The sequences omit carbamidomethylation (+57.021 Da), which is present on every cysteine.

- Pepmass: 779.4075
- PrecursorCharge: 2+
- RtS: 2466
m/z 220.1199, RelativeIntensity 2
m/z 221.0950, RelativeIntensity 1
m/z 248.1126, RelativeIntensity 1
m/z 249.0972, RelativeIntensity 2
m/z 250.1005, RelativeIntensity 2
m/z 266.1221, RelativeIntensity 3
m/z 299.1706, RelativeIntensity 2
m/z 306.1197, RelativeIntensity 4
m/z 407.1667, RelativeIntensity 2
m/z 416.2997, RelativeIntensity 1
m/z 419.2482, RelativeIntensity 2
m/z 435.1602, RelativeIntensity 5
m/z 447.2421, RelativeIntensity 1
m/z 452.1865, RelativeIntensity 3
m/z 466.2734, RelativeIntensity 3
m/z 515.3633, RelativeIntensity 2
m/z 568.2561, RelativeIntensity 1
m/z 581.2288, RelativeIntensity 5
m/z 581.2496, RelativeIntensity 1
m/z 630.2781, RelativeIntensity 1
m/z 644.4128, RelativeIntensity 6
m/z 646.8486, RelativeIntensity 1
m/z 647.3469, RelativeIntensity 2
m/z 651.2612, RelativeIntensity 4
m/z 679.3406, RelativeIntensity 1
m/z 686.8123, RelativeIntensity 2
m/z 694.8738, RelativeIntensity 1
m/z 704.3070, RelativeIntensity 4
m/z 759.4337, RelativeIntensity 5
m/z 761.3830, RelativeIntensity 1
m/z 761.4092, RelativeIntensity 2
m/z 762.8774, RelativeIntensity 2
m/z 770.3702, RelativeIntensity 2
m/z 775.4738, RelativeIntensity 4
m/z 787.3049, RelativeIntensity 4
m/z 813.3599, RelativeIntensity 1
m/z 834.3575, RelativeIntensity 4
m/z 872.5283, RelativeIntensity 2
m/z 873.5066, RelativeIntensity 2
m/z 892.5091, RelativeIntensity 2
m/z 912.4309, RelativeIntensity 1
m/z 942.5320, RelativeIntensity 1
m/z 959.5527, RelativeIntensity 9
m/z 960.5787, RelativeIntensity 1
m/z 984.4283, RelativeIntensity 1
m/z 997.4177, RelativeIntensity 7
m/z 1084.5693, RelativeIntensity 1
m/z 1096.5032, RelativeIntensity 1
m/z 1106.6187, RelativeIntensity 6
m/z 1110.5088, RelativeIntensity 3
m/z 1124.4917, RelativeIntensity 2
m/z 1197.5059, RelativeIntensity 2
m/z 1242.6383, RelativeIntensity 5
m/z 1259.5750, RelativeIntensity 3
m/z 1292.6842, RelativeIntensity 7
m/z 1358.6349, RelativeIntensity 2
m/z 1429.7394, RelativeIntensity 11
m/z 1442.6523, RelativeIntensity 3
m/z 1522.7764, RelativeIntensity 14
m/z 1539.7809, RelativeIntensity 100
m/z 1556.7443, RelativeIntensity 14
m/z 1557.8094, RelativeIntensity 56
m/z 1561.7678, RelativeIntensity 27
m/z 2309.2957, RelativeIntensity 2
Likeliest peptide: QHGEFSIDEVIKR (prob. 99%)
Molecular formula: C68H108N20O22
Theoretical neutral mass: 1556.7947 Da
Error: +3.7 ppm
Bonds covered: 9 of 12
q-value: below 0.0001
Observed mass: 1556.800 Da
Residues whose order the peaks leave open: G3-E4, I11-R13
Matched peaks: 248.1126 -> b2-H2O; 249.0972 -> b2-NH3; 266.1221 -> b2; 306.1197 -> b3-NH3; 416.2997 -> y3; 435.1602 -> b4-NH3; 452.1865 -> b4; 515.3633 -> y4; 581.2496 -> b5-H2O; 644.4128 -> y5; 646.8486 -> y11²⁺; 759.4337 -> y6; 872.5283 -> y7; 942.5320 -> y8-NH3; 959.5527 -> y8; 1106.6187 -> y9; 1124.4917 -> b10-H2O; 1292.6842 -> y11; 1429.7394 -> y12; 1557.8094 -> p

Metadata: The sample originates from Adineta vaga. Experimental condition: material: whole animal soluble protein extract. The protease used was trypsin. The data come from timsTOF Pro.